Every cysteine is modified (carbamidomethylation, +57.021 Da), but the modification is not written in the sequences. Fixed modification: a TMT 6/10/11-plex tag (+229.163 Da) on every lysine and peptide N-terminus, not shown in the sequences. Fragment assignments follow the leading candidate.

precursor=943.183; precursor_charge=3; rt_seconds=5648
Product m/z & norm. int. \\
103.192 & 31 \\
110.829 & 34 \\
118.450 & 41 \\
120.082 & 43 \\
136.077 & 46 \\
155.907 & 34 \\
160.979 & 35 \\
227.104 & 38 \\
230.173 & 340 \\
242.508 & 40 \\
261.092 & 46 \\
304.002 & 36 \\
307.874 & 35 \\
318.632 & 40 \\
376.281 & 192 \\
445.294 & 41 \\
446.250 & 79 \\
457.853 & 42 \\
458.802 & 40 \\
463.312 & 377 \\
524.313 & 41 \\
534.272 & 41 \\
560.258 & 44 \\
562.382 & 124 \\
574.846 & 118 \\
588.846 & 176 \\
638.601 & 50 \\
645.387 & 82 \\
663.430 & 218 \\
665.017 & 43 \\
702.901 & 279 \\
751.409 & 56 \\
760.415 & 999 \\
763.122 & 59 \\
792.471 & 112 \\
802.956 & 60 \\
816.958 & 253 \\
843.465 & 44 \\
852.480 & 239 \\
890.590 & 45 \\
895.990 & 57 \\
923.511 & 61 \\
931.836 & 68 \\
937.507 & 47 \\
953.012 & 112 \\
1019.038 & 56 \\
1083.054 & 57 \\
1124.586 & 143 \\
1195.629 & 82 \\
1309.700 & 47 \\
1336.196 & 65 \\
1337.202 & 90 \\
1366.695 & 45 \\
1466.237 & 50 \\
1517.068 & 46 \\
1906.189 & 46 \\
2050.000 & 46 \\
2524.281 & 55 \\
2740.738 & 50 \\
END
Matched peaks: y1 +K at 376.28; y2 +S at 463.31; y3 +V at 562.38; y4 +T at 663.43; y5 +E at 792.47; y6 +M at 923.51; y8 +SN at 1124.59; y9 +A at 1195.63; b2 +SE at 446.25; b4++ +LK at 458.80; b6++ +ME at 588.85; b7++ +I at 645.39; b8++ +D at 702.90; b9++ +D at 760.42; b10++ +L at 816.96; b11++ +A at 852.48; b12++ +S at 895.99; b13++ +N at 953.01; b15++ +ME at 1083.05; b9-H2O++ at 751.41; b11-H2O++ at 843.47; precursor-NH3+++ at 937.51; int(ME) at 261.09; intact tag at 230.17
Putative IDs:
- SELKMEIDDLASNMETVSK (confidence 0.99)
Molecular formula: C112[13C]12H210N25[15N]3O41S2; Neutral mass: 2826.527 Da; Order not fixed by the main ion series: S1-E2, L3-K4, M5-E6

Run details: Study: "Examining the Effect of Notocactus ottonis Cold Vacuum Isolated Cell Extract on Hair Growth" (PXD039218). Skin proteins extracted, FASP trypsin digestion, TMT 10-plex labelling, basic pH reversed-phase stage-tip fractionation into 12 fractions, LC-MS/MS on Q Exactive. Experimental condition: organism: Mus musculus; material: skin; treatment: vehicle (propylene glycol, ethanol, water); time: 1 week; fraction: 4. Proteins were proteolysed with trypsin. Peptides were fragmented with HCD and the spectra were recorded on Q Exactive.